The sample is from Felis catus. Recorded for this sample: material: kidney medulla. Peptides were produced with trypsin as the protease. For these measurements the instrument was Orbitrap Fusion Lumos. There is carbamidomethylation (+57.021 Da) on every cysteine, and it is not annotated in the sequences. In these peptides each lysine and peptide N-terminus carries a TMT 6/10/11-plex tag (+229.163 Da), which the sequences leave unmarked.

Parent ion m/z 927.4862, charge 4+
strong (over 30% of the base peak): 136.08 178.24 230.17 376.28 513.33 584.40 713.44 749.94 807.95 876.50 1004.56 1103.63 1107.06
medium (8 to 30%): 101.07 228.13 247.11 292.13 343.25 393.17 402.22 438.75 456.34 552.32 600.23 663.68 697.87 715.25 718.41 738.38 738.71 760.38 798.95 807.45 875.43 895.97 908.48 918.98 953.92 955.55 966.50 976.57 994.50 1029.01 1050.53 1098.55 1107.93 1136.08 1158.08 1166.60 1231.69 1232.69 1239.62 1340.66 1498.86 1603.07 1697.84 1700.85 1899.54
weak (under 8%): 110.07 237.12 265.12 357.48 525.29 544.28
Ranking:
1. ILQEYQVQYTPQGDSDNGKENQTVHK [85%]
2. something unlisted [15%]
PTMs: only the fixed ones
Theoretical neutral mass: 3705.9207 Da
Bond coverage: 12 of 25
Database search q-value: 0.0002
Taxon: Felis catus
Peak labels: 713.44 = b4, 749.94 = y9++, 1004.56 = b6, 136.08 = imm Y, 1103.63 = b7, 876.50 = b5, 513.33 = y2, 230.17 = whole tag, 376.28 = y1, 584.40 = b3, 292.13 = int. YQ, 1498.86 = y9, 1232.69 = b8 13C, 456.34 = b2, 1231.69 = b8, 101.07 = imm Q, 976.57 = a6, 955.55 = y6, 600.23 = int. PQGDSD, 343.25 = b1, 228.13 = int. QV, 393.17 = int. QYT, 247.11 = int. YT-H2O, 265.12 = int. YT, 237.12 = int. YT-CO, 110.07 = imm H